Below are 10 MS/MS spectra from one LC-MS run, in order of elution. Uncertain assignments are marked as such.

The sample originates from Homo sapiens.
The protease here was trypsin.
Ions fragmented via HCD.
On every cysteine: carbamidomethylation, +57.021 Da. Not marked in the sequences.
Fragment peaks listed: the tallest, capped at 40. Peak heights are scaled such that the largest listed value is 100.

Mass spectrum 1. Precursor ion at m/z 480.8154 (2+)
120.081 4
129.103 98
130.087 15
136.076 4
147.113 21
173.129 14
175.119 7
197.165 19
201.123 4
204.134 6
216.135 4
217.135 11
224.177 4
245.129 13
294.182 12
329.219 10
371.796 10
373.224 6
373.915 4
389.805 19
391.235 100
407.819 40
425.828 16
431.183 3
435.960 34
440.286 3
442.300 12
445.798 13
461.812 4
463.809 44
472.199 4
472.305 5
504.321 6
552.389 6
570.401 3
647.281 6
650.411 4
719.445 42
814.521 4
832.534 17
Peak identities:
147.113: y1
294.182: y2
391.235: y3
504.321: y4
719.445: y6
832.534: y7
329.219: b3
570.401: b5
814.521: b7
129.103: y1-H2O
130.087: y1-NH3
373.224: y3-H2O
224.177: b2-H2O
440.286: b4-NH3
552.389: b5-H2O
472.305: precursor-NH3^2
442.300: int. ISKI
120.081: imm(F)
Assignment: KISKIPFK
Certainty: firm
Matched intensity: 57%; Organism: Homo sapiens; Neutral mass: 959.616 Da

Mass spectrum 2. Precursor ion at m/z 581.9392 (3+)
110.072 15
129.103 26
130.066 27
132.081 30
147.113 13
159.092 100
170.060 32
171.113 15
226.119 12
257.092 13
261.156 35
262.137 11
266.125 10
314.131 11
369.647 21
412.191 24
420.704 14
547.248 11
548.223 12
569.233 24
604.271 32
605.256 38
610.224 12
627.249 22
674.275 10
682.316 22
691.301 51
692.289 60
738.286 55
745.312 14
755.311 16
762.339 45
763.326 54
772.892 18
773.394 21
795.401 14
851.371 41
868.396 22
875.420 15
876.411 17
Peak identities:
147.113: y1
261.156: y2
547.248: y5
604.271: y6
691.301: y7
762.339: y8
875.420: y9
627.249: b5
314.131: b5^2
755.311: b6
868.396: b7
129.103: y1-H2O
674.275: y7-NH3
745.312: y8-NH3
738.286: b6-NH3
369.647: b6-NH3^2
851.371: b7-NH3
266.125: int. HQ
110.072: imm(H)
159.092: imm(W)
Assignment: WSTDHQLLASGGNDNK at M+1
Certainty: fair
Lower-ranked matches: WSTDHQLLASGGN[+0.9840]DNK (speculative)
Organism: Homo sapiens; Neutral mass: 1742.796 Da (M+1 peak)

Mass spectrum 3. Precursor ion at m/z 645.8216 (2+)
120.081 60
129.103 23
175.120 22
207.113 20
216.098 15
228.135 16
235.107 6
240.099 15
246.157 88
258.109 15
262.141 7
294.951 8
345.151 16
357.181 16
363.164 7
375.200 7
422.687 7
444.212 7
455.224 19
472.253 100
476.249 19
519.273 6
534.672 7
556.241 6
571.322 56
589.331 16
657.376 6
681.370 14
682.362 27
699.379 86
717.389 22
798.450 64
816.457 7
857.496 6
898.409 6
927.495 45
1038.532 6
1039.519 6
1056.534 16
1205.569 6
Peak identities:
175.120: y1
246.157: y2
375.200: y3
472.253: y4
571.322: y5
699.379: y6
798.450: y7
927.495: y8
1056.534: y9
235.107: b2
455.224: y4-NH3
681.370: y6-H2O
1038.532: y9-H2O
207.113: a2
228.135: int. VQ
357.181: int. EVQ
120.081: imm(F)
Assignment: FSQ[+0.9840]EVQVPEAR
Certainty: good
Matched intensity: 71%; Organism: Homo sapiens; Neutral mass: 1289.629 Da

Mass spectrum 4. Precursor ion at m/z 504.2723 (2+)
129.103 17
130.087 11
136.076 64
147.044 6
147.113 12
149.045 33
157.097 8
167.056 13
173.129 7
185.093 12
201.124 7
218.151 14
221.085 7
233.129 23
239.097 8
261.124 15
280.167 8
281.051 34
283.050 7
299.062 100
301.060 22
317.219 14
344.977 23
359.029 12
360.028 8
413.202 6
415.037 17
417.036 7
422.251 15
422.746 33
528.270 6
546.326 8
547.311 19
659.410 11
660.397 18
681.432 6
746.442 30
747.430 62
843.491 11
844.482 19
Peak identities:
147.113: y1
218.151: y2
317.219: y3
547.311: y5
660.397: y6
747.430: y7
844.482: y8
422.746: y8^2
261.124: b2
129.103: y1-H2O
130.087: y1-NH3
201.124: y2-NH3
233.129: a2
157.097: int. PS-CO
185.093: int. PS
528.270: int. PSLTQ[+0.9840]
136.076: imm(Y)
Assignment: YPSLTQ[+0.9840]VAK
Certainty: firm
Matched intensity: 47%; Organism: Homo sapiens; Neutral mass: 1006.530 Da

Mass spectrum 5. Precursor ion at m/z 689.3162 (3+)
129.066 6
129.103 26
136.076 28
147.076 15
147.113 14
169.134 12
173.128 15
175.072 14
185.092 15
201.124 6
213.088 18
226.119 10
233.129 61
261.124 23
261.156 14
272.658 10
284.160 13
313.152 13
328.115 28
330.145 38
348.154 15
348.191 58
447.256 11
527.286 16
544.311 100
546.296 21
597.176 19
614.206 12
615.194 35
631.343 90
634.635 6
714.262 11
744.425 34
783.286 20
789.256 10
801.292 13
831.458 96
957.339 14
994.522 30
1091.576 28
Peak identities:
147.113: y1
261.156: y2
348.191: y3
447.256: y4
544.311: y5
272.658: y5^2
631.343: y6
744.425: y7
831.458: y8
994.522: y9
1091.576: y10
546.296: y10^2
175.072: b2
789.256: b8
129.103: y1-H2O
527.286: y5-NH3
957.339: b10-H2O
147.076: a2
173.128: int. SL-CO
185.092: int. SP
201.124: int. SL
213.088: int. PD
233.129: int. PY-CO
261.124: int. PY
284.160: int. VSP
328.115: int. PDD
330.145: int. SPY-H2O
348.154: int. SPY
615.194: int. PDDGN[+0.9840]D
136.076: imm(Y)
Assignment: SSPDDGN[+0.9840]DVSPYSLSPVSNK
Certainty: fair
Lower-ranked matches: SSPDDGNDVSPYSLSPVSNK at M+1 (speculative)
Organism: Homo sapiens; Neutral mass: 2064.927 Da

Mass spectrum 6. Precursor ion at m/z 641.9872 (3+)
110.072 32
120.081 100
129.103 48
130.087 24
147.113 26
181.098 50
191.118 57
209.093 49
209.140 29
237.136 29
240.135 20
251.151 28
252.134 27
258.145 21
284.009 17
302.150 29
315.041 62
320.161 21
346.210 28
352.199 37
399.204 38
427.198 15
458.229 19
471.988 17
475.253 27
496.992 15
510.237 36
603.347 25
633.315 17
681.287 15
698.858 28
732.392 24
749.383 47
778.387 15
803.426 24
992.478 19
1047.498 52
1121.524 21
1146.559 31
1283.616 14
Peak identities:
147.113: y1
346.210: y3
475.253: y4
603.347: y5
732.392: y6
803.426: y7
1047.498: y9
1146.559: y10
1283.616: y11
698.858: y12^2
749.383: y13^2
209.093: b2
427.198: b4
778.387: b7
992.478: b9
1121.524: b10
129.103: y1-H2O
130.087: y1-NH3
258.145: y2-NH3
458.229: y4-NH3
633.315: y11-H2O^2
510.237: b5-H2O
181.098: a2
252.134: a3
399.204: a4
209.140: int. HV-CO
237.136: int. HV
251.151: int. IH
302.150: int. AFT-H2O
320.161: int. AFT
352.199: int. TIH
110.072: imm(H)
120.081: imm(F)
Assignment: [-17.0265]-QPAFTIHVDEAEKEAQK
Certainty: firm
Matched intensity: 84%; Organism: Homo sapiens; Neutral mass: 1922.940 Da

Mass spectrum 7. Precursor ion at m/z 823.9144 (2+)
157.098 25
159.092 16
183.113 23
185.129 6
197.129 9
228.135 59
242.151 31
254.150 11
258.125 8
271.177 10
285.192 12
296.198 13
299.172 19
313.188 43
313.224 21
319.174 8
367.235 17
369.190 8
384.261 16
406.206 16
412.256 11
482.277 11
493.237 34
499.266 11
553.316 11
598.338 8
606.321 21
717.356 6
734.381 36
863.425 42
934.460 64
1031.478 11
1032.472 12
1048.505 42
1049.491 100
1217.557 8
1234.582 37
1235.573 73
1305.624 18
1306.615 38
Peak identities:
319.174: y3
406.206: y4
493.237: y5
606.321: y6
734.381: y7
863.425: y8
934.460: y9
1048.505: y10
1234.582: y11
1305.624: y12
157.098: b2
228.135: b3
412.256: b5
598.338: b6
717.356: y7-NH3
1031.478: y10-NH3
1217.557: y11-NH3
384.261: a5
185.129: int. AL
242.151: int. QL
258.125: int. AW
313.188: int. GALA
159.092: imm(W)
1032.472: y10-NH3 13C
Assignment: VGALAWNAEQLSSGSR at M+1
Certainty: tentative
Lower-ranked matches: VGALAWN[+0.9840]AEQLSSGSR (speculative)
Organism: Homo sapiens; Neutral mass: 1645.814 Da (M+1 peak)

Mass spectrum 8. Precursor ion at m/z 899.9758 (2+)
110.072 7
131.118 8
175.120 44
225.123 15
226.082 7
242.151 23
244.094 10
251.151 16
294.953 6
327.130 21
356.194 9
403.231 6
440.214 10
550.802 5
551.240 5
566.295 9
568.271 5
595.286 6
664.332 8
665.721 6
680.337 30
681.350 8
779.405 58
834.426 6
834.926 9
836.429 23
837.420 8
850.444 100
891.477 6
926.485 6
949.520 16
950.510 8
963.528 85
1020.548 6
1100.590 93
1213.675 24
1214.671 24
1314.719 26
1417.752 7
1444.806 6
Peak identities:
175.120: y1
403.231: y3
566.295: y4
680.337: y5
779.405: y6
850.444: y7
963.528: y8
1100.590: y9
550.802: y9^2
1213.675: y10
1314.719: y11
242.151: b2
356.194: b3
836.429: b7
949.520: b8
1020.548: b9
834.426: y14-H2O^2
834.926: y14-NH3^2
225.123: b2-NH3
568.271: b5-H2O
226.082: int. NE-H2O
244.094: int. NE
251.151: int. LH
110.072: imm(H)
1214.671: y10 13C
Assignment: LQNETLHLAVNYIDR
Certainty: firm
Matched intensity: 85%; Organism: Homo sapiens; Neutral mass: 1797.937 Da

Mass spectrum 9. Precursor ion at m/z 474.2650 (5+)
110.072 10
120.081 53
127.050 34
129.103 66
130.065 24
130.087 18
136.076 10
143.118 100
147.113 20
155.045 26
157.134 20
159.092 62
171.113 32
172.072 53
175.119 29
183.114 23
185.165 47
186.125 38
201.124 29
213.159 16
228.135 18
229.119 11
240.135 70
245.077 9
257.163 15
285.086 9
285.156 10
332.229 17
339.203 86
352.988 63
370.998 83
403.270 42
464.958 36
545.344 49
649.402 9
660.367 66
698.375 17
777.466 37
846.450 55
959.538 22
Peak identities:
147.113: y1
332.229: y3
403.270: y4
545.344: y6
660.367: y7
846.450: y8
959.538: y9
172.072: b2
285.156: b3
698.375: b21^3
129.103: y1-H2O
130.087: y1-NH3
155.045: b2-NH3
257.163: a3
228.135: int. AVG
110.072: imm(H)
120.081: imm(F)
159.092: imm(W)
Assignment: GNLVAVGTHKGFVQIWDAAAGKK
Certainty: good
Matched intensity: 43%; Organism: Homo sapiens; Neutral mass: 2366.289 Da

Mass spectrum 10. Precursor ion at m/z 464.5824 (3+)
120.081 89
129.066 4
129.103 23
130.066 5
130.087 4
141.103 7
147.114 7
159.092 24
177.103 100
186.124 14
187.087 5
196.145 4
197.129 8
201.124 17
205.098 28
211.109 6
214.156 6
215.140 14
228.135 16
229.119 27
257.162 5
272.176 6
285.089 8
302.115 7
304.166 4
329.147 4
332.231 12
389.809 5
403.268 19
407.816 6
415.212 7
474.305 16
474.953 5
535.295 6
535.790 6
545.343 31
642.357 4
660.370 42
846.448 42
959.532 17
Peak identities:
147.114: y1
332.231: y3
403.268: y4
474.305: y5
545.343: y6
660.370: y7
846.448: y8
959.532: y9
205.098: b2
304.166: b3
129.103: y1-H2O
130.087: y1-NH3
642.357: y7-H2O
415.212: y8-NH3^2
535.790: y10-H2O^2
187.087: b2-H2O
177.103: a2
129.066: int. AG
186.124: int. GK
201.124: int. VQ[+0.9840]-CO
229.119: int. VQ[+0.9840]
257.162: int. AGK
302.115: int. WD
329.147: int. DAAA
120.081: imm(F)
159.092: imm(W)
Assignment: GFVQ[+0.9840]IWDAAAGKK
Certainty: firm
Matched intensity: 84%; Organism: Homo sapiens; Neutral mass: 1390.725 Da